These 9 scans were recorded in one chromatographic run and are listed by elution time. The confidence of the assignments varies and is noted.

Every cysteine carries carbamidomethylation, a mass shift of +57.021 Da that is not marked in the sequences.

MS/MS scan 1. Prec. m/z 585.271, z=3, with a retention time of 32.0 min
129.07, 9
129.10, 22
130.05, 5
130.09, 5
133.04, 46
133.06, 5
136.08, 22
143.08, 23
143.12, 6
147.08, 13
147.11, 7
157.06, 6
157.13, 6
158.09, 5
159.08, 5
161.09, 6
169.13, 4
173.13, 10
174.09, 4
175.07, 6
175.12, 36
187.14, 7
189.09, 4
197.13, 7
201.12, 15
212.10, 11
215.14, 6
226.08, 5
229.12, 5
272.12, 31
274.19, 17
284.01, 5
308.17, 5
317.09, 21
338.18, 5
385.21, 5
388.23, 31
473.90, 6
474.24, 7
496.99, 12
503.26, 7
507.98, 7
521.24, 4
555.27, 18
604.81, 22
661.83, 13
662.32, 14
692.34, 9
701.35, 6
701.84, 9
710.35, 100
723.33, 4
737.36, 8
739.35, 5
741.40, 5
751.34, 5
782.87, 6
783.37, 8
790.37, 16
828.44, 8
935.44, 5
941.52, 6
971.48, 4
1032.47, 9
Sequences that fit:
1. SSCPNVSERSFDNVR: secure, 99%
Interpreted peaks: immonium C(cam) at 133.04; a2 at 147.08; b2-18 at 157.06; y1-17 at 158.09; b2 at 175.07; y1 at 175.12; int PN at 212.10; y2 at 274.19; b3-18 at 317.09; y3 at 388.23; y12^3+ at 473.90; y12^3+ isotope at 474.24; y4 at 503.26; y9^2+ at 555.27; y10^2+ at 604.81; y11^2+ at 661.83; y11^2+ isotope at 662.32; y12-18^2+ at 701.35; y12-17^2+ at 701.84; y12^2+ at 710.35; y6 at 737.36; y13^2+ at 790.37

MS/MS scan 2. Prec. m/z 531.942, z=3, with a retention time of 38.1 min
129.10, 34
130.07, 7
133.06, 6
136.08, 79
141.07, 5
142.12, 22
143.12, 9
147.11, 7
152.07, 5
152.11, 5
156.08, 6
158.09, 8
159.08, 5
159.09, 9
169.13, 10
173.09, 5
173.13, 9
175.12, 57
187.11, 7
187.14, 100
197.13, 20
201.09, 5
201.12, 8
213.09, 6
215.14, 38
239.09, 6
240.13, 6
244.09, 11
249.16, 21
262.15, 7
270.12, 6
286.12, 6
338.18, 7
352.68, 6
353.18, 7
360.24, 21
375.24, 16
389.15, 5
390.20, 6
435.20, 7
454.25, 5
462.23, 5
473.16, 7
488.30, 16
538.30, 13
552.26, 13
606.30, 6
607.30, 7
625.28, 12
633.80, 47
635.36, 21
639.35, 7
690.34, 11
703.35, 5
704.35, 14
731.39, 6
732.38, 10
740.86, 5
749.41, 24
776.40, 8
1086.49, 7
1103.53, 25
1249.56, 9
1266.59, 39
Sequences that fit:
1. ITIYD(-18.01)QENFQGKR: uncertain, 45%
2. ITIYDQE(-18.01)NFQGKR: uncertain, 40%
The doubt is over which residue is modified.
Interpreted peaks under the best match: immonium Y at 136.08; y1-17 at 158.09; y1 at 175.12; a2 at 187.14; b2-18 at 197.13; b2 at 215.14; int EN at 244.09; y3 at 360.24; int YD(-18.01)Q at 389.15; y4 at 488.30; y9^2+ at 552.26; y10-17^2+ at 625.28; y10^2+ at 633.80; y5 at 635.36; y11^2+ at 690.34; y6-17 at 732.38; y12^2+ at 740.86; y6 at 749.41; y9-17 at 1086.49; y9 at 1103.53; y10-17 at 1249.56; y10 at 1266.59

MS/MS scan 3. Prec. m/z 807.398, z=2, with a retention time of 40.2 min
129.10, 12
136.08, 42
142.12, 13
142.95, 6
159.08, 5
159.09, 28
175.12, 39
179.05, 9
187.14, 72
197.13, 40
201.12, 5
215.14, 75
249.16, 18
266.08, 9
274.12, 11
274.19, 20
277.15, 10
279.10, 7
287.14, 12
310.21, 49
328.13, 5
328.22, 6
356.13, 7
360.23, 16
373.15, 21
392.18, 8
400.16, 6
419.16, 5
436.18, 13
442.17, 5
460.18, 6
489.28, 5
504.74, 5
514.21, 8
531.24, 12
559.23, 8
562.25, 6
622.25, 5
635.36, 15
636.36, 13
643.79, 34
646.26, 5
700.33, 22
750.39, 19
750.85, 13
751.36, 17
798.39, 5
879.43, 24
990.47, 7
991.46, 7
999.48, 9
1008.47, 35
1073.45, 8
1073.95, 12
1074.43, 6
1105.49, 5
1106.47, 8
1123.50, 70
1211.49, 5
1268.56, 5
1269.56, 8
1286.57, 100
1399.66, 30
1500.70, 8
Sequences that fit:
1. ITIYDQ(+0.98)ENFQ(+0.98)GKR: probable, 85%
2. ITIYDQ(+0.98)EN(+0.98)FQGKR: outside chance, 15%
The doubt is over which residue is modified.
Interpreted peaks under the best match: immonium Y at 136.08; y1 at 175.12; a2 at 187.14; b2-18 at 197.13; b2 at 215.14; int IY-28 at 249.16; int IY at 277.15; int YD at 279.10; b3-18 at 310.21; b3 at 328.22; y3 at 360.23; int IYD at 392.18; y4 at 489.28; y8^2+ at 504.74; y9^2+ at 562.25; y5 at 636.36; y10^2+ at 643.79; y11^2+ at 700.33; y6 at 750.39; y12^2+ at 750.85; prec-18^2+ at 798.39; y7 at 879.43; y8-18 at 990.47; y8-17 at 991.46; y8 at 1008.47; y9-18 at 1105.49; y9-17 at 1106.47; y9 at 1123.50; y10-18 at 1268.56; y10-18 isotope at 1269.56; y10 at 1286.57; y11 at 1399.66; y12 at 1500.70

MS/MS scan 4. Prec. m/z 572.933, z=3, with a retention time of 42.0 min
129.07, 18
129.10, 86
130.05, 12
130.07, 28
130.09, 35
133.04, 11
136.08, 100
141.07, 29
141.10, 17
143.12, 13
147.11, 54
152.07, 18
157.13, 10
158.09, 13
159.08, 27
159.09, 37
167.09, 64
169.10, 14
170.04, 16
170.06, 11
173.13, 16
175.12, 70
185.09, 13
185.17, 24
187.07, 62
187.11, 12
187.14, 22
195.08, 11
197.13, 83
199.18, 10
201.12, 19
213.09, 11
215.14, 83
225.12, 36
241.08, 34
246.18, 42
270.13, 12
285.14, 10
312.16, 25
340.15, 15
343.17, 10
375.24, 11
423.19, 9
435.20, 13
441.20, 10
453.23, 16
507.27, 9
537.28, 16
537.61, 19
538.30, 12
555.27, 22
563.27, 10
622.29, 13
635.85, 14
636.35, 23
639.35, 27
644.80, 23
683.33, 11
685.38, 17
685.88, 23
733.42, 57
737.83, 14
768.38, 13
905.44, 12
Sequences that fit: no peptide assigned

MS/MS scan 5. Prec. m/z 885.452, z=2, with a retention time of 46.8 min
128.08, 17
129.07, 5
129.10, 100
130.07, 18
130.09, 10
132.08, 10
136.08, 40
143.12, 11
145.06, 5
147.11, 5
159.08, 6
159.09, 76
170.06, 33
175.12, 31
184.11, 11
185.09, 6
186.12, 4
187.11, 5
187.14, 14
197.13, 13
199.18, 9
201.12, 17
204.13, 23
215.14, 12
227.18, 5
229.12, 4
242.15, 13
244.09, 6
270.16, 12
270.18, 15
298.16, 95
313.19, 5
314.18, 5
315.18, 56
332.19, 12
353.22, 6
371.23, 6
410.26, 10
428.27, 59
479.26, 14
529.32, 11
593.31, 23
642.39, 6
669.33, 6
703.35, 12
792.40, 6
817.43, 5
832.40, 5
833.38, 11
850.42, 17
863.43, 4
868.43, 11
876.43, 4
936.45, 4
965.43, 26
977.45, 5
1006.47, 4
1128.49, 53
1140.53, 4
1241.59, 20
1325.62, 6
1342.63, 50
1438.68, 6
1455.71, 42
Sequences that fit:
1. WKITIYDQENFQGK: secure, 99%
Interpreted peaks: y1-18 at 129.10; y1-17 at 130.09; immonium Y at 136.08; y1 at 147.11; immonium W at 159.09; y2-18 at 186.12; y2-17 at 187.11; int IT-28 at 187.14; int IT-18 at 197.13; y2 at 204.13; int IT at 215.14; int DQ at 244.09; b2-17 at 298.16; y3-18 at 314.18; b2 at 315.18; y3 at 332.19; b3-18 at 410.26; b3 at 428.27; y4 at 479.26; b4 at 529.32; y5 at 593.31; b5 at 642.39; y13^2+ at 792.40; y7-18 at 832.40; y7-17 at 833.38; y7 at 850.42; prec-18^2+ at 876.43; y8 at 965.43; y9 at 1128.49; y10 at 1241.59; y11 at 1342.63; y12 at 1455.71

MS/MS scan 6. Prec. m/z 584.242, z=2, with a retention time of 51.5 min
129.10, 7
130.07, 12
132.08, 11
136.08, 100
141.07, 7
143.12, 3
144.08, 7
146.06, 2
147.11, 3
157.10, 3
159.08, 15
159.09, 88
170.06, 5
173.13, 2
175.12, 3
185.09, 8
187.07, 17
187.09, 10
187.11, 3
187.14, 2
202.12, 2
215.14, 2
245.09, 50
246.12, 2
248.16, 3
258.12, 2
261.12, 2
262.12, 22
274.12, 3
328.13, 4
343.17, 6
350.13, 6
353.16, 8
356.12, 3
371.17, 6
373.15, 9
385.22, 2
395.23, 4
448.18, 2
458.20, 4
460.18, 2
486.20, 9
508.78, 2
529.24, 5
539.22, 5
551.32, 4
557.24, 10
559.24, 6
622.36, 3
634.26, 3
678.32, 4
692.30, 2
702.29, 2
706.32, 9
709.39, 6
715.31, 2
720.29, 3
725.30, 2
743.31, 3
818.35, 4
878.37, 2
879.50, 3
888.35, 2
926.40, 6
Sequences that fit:
1. GEYPSWDAWG: favoured, 70%
Interpreted peaks: immonium Y at 136.08; int PS-28 at 157.10; a2 at 159.08; immonium W at 159.09; int PS at 185.09; b2 at 187.07; int SW-28 at 246.12; int AW at 258.12; int YP at 261.12; y2 at 262.12; int SW at 274.12; b3 at 350.13; int PSW-18 at 353.16; int PSW at 371.17; int WDA at 373.15; y4 at 448.18; int SWDA at 460.18; int PSWD at 486.20; int PSWDA at 557.24; y5 at 634.26; a6 at 692.30; b6-18 at 702.29; b6 at 720.29; y7 at 818.35; b8-18 at 888.35

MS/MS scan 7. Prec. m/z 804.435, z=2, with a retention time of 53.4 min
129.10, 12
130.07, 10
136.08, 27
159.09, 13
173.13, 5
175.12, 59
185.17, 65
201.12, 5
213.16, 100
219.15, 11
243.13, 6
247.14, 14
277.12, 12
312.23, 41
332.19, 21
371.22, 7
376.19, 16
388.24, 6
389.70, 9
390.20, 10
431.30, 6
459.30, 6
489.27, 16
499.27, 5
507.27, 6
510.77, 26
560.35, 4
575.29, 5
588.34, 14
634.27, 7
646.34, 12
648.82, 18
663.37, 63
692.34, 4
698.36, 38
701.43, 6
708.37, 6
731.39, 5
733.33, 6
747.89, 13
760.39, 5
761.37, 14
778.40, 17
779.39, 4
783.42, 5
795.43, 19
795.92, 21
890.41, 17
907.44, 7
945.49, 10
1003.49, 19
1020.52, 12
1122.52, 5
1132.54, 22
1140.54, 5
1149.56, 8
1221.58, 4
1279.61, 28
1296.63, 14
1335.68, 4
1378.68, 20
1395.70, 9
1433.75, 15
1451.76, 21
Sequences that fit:
1. LVVFELEN(+0.98)FQGRR: secure, 99%
Interpreted peaks: y1 at 175.12; a2 at 185.17; b2 at 213.16; int VF-28 at 219.15; int EL at 243.13; int VF at 247.14; int FE at 277.12; b3 at 312.23; y3-17 at 371.22; int VFE at 376.19; y3 at 388.24; y6^2+ at 389.70; int FEL at 390.20; a4 at 431.30; b4 at 459.30; int VFEL at 489.27; y4-17 at 499.27; y8^2+ at 510.77; a5 at 560.35; y9^2+ at 575.29; b5 at 588.34; y5-17 at 646.34; y10^2+ at 648.82; y5 at 663.37; y11^2+ at 698.36; b6 at 701.43; b12-18^2+ at 708.37; y12^2+ at 747.89; y6-17 at 761.37; y6 at 778.40; prec-18^2+ at 795.43; prec-17^2+ at 795.92; y7-17 at 890.41; y7 at 907.44; b8 at 945.49; y8-17 at 1003.49; y8 at 1020.52; y9-17 at 1132.54; y9 at 1149.56; y10-17 at 1279.61; y10 at 1296.63; y11-17 at 1378.68; y11 at 1395.70; b12 at 1433.75

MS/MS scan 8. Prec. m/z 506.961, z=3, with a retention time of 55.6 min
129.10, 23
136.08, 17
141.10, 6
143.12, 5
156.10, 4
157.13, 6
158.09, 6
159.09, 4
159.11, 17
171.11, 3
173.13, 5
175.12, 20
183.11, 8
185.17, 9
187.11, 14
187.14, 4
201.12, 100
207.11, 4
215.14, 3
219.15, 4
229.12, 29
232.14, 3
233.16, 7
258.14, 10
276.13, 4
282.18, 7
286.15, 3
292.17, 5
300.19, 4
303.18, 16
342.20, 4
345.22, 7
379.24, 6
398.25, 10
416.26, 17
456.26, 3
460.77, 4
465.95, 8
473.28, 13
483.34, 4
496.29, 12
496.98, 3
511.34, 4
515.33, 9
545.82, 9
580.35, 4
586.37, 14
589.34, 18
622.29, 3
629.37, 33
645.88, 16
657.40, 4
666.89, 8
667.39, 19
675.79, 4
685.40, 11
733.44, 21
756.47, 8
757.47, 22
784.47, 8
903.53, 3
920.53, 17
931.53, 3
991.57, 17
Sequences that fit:
1. N(+0.98)LLSVAYKNVIGAR: secure, 98%
Interpreted peaks: immonium Y at 136.08; int VA-28 at 143.12; y1-17 at 158.09; int SV-28 at 159.11; int VA at 171.11; y1 at 175.12; int SV at 187.11; a2 at 201.12; b2 at 229.12; int SVA at 258.14; int LSV-18 at 282.18; y3-17 at 286.15; int YK at 292.17; int LSV at 300.19; y3 at 303.18; b3 at 342.20; y7^2+ at 379.24; y4-18 at 398.25; y4 at 416.26; y8^2+ at 460.77; y9^2+ at 496.29; y5 at 515.33; y10^2+ at 545.82; y11^2+ at 589.34; y6 at 629.37; y12^2+ at 645.88; y7 at 757.47; y8 at 920.53; y9 at 991.57

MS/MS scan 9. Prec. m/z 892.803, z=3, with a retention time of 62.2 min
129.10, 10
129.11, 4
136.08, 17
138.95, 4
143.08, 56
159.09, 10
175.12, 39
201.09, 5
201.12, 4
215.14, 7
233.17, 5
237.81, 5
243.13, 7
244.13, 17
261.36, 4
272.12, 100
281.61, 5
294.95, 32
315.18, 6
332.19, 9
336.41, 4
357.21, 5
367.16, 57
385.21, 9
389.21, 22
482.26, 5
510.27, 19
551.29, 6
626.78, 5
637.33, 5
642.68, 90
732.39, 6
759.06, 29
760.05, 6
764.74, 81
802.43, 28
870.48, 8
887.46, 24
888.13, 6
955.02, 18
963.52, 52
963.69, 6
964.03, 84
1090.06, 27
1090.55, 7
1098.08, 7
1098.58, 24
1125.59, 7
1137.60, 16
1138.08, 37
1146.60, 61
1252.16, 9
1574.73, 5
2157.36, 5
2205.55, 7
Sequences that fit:
1. AAELPPGN(+0.98)YRLVVFELENFQGRR: uncertain, 40%
Interpreted peaks: immonium R at 129.11; immonium Y at 136.08; b2 at 143.08; y1 at 175.12; int AE at 201.09; int EL-28 at 215.14; int EL at 243.13; a3 at 244.13; b3 at 272.12; y5^2+ at 332.19; int PPGN(+0.98) at 367.16; b4 at 385.21; y6^2+ at 389.21; b5 at 482.26; y8^2+ at 510.27; y20^3+ at 802.43; y15-17^2+ at 955.02; y15^2+ at 963.52; y15^2+ isotope at 964.03; y18^2+ at 1098.08; y19-18^2+ at 1137.60; y19-17^2+ at 1138.08; y19^2+ at 1146.60

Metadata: This one is from Homo sapiens. Recorded for this sample: material: lens fiber cells; extract: urea-insoluble fraction; lens region: inner nucleus. Protease: trypsin. Instrument: Q Exactive, HCD.